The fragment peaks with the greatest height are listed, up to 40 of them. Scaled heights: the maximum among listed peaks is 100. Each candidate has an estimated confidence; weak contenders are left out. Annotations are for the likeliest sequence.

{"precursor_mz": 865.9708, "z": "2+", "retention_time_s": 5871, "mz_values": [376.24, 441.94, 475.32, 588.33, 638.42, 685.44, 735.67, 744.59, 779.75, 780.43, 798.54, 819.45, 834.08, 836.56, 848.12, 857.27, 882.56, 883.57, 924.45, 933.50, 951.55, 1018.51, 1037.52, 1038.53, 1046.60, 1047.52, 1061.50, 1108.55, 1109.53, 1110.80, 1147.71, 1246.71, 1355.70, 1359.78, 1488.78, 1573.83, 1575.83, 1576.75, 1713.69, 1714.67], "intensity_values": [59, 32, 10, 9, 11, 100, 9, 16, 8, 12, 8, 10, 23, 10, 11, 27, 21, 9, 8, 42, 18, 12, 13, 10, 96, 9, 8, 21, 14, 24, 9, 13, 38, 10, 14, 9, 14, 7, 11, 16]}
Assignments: 376.24 (y1), 588.33 (y3), 685.44 (y4), 780.43 (y5-18), 798.54 (y5), 819.45 (b5), 857.27 (precursor-18^2+), 933.50 (b6), 1046.60 (b7), 1047.52 (b7 M+1), 1355.70 (b10)
Possible identities: {"(tmt)-ALNC(cam)MNLPPDK(tmt)": "99%"}
Calculated monoisotopic mass: 1729.9261 Da
Precursor mass error: +0.6 ppm
Bonds covered: 5 of 10
Source protein: Formin-like protein 1 (FMNL1, O95466)
Protein positions: 42-52
Precursor neutral mass: 1729.927 Da

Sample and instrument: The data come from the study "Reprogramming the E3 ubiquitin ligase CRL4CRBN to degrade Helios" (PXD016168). Sample species: Homo sapiens. The sample: run type: fraction series; strain: Jurkat; material: cells; health: T-cell acute lymphoblastic leukemia cell line; time: 4 hours; tmt channels: vehicle (DMSO) x3, ALV1 1 µM, ALV2 1 µM; fraction: 7. Digestion enzyme: trypsin. Recorded with CID fragmentation (instrument: Orbitrap Fusion Lumos). Fragment masses are of low resolution, good to about 0.5 m/z.